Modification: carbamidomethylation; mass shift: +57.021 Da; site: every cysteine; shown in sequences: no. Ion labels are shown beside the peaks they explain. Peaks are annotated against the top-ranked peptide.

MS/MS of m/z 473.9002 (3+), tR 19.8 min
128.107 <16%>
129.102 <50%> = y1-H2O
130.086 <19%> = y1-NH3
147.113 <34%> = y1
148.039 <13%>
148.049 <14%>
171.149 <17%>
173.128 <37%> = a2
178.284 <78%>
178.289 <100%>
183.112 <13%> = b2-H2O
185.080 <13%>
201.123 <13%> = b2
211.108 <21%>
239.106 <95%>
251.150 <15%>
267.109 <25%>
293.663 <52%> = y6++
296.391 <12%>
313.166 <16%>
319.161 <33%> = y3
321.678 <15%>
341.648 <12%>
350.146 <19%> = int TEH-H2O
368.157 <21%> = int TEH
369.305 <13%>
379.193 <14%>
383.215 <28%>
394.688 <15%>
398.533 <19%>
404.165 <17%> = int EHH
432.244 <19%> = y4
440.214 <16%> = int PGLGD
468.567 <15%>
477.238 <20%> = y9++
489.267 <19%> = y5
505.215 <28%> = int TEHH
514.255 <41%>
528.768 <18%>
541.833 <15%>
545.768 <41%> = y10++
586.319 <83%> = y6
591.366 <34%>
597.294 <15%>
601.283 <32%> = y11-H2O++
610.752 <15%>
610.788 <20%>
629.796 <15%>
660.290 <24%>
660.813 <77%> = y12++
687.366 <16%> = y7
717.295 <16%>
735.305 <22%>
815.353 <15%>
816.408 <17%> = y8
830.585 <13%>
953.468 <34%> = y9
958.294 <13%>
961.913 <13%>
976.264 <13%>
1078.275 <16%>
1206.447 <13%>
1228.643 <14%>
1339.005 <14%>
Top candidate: VTEHHETPGLGDK
Probability: 99%
Formula: C60H94N18O22
Mass error: -0.2 ppm
Share of listed intensity explained: 43%
Cleavages seen: 11 of 12

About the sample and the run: Species sampled: Escherichia coli. Sample details: run type: fraction series; strain: K12; material: affinity pull-down eluate from cell lysate; genotype: SPA-tagged rpoB; treatment: anti-FLAG pull-down, bait RpoB; extract: sulfo-SDA crosslinked tryptic peptides, peptide size exclusion fraction; fraction: SEC fraction 11. The proteins were cleaved with trypsin. Instrument used: Orbitrap Fusion Lumos.